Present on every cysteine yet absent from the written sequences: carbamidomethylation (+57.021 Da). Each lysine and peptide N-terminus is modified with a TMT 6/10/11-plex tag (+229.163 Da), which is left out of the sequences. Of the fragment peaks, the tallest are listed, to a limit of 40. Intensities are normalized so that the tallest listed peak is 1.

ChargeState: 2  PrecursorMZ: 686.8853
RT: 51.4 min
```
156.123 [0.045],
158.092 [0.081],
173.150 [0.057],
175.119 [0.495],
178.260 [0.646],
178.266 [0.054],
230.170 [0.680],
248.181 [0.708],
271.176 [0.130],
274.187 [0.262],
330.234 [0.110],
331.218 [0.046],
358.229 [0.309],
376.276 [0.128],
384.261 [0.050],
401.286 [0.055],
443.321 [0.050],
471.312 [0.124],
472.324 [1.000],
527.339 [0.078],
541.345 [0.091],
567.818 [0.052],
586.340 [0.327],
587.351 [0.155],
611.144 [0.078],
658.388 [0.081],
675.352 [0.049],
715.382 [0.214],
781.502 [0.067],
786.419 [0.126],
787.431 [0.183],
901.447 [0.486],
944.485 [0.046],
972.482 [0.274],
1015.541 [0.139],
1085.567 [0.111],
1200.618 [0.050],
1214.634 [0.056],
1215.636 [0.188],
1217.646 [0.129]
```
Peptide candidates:
#1 QLDEAN[Deamidated]ALLR [confident]
Modified residues: deamidation on N6
Error: -0.0 ppm
Bond coverage: 9 of 9
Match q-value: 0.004
Observed mass: 1371.756 Da
Order not fixed by the main ion series: none
Peak labels:
158.09  y1-NH3
175.12  y1
230.17  whole tag
271.18  y2-NH3
330.23  a1
358.23  b1
384.26  y3-NH3
401.29  y3
443.32  a2
471.31  b2
472.32  y4
586.34  b3
587.35  y5
658.39  y6
715.38  b4
786.42  b5
787.43  y7
901.45  b6
944.49  a7
972.48  b7
1015.54  y9
1085.57  b8

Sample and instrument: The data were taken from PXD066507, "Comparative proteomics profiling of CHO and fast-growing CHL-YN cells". This sample is of Cricetulus griseus origin. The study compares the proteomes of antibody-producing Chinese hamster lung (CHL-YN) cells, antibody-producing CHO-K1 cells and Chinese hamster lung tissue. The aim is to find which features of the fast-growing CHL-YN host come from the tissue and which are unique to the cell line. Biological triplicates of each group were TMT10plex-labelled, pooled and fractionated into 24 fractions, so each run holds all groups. Sample conditions: tmt channels: CHO-K1-IgG cells, CHL-YN-IgG cells, lung tissue (triplicates); fraction: 23. Protein digestion was performed with trypsin. Spectra were acquired by HCD fragmentation; the instrument was Orbitrap Fusion Lumos.